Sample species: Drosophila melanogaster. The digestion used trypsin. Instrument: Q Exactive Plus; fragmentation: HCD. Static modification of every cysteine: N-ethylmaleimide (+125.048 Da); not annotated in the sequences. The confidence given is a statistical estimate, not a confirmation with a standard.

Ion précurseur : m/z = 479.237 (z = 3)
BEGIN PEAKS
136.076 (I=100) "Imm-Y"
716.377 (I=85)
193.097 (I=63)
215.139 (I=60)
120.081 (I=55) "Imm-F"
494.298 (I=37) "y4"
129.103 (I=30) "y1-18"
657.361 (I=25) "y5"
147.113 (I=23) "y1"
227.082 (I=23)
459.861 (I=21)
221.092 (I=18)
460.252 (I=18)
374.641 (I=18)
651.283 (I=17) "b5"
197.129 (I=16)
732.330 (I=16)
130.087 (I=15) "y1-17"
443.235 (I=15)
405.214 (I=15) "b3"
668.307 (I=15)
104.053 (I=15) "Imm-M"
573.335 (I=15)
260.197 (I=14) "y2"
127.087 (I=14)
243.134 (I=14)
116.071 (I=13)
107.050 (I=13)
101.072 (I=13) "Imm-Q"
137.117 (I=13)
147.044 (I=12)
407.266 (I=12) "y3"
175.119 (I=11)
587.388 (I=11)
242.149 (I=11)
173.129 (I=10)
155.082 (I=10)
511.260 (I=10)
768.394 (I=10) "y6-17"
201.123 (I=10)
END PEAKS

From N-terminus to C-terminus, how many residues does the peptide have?
A total of 11 residues.

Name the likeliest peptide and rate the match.
#1 KFEMDQYSFIK [near certain, 99%]

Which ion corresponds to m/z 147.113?
m/z: 147.113 | Ion: y1 | Description: the last residue (K), charge 1+

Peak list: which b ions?
b3 and b5.